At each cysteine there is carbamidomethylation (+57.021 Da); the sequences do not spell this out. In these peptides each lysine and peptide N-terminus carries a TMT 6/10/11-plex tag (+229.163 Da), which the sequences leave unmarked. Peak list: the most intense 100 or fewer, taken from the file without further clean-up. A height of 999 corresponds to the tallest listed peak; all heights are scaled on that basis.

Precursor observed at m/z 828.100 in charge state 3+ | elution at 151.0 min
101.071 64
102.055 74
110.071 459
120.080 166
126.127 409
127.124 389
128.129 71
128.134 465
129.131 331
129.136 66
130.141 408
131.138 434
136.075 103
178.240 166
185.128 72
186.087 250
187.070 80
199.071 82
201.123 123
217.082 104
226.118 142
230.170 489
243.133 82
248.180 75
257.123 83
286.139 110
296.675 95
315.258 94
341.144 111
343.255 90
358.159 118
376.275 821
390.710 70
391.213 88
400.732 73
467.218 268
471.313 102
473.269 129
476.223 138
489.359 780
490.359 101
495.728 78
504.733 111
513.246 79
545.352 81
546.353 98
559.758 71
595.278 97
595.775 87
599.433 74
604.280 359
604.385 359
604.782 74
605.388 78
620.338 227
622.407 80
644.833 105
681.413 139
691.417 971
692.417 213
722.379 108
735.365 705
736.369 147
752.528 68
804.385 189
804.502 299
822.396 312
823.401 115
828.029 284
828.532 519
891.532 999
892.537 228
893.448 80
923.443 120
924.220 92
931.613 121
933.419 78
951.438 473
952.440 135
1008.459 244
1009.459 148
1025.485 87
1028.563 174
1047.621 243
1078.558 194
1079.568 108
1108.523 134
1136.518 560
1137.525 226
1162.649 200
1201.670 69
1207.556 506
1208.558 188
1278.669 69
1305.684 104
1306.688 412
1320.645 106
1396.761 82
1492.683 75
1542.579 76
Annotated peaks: 376.275 is y_1; 489.359 is y_2; 604.385 is y_3; 691.417 is y_4; 804.502 is y_5; 891.532 is y_6; 1047.621 is y_8; 1162.649 is y_9; 473.269 is b_2; 620.338 is b_3; 735.365 is b_4; 822.396 is b_5; 951.438 is b_6; 1008.459 is b_7; 1136.518 is b_8; 1207.556 is b_9; 1320.645 is b_10; 1492.683 is b_12; 804.385 is b_5-H2O; 923.443 is a_6; 1108.523 is a_8; 185.128 is internal AL; 186.087 is internal GQ; 187.070 is internal EG; 199.071 is internal SE-H2O; 201.123 is internal SI; 217.082 is internal SE; 257.123 is internal GQA; 286.139 is internal LDG; 101.071 is immonium Q; 102.055 is immonium E; 120.080 is immonium F; 230.170 is tag ion; 126.127 is tag reporter; 127.124 is tag reporter; 128.129 is tag reporter; 128.134 is tag reporter; 129.131 is tag reporter; 129.136 is tag reporter; 130.141 is tag reporter; 131.138 is tag reporter; 490.359 is y_2 13C; 605.388 is y_3 13C; 692.417 is y_4 13C; 736.369 is b_4 13C; 823.401 is b_5 13C; 892.537 is y_6 13C; 952.440 is b_6 13C; 1009.459 is b_7 13C; 1137.525 is b_8 13C; 1208.558 is b_9 13C
Interpretation: GWFDSEGQALDGVSISDLK
Posterior probability: 99%
Backbone bonds with an ion: 17 of 18 | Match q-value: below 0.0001 | Precursor neutral mass: 2481.278 Da | Residues the ladder does not order: G1-W2
Another precursor seems to contribute: APPSVFAEVPQAQPVLVFK, 3+, precursor 828.15. Ions: 622.407 is y_3; 681.413 is b_5; 931.613 is y_6; 1028.563 is b_8

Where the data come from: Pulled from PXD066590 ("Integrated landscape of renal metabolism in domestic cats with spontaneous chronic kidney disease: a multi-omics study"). This sample is of Felis catus origin. Sample conditions: material: kidney cortex. The digestion used trypsin. Tandem mass spectra were obtained on Orbitrap Fusion Lumos.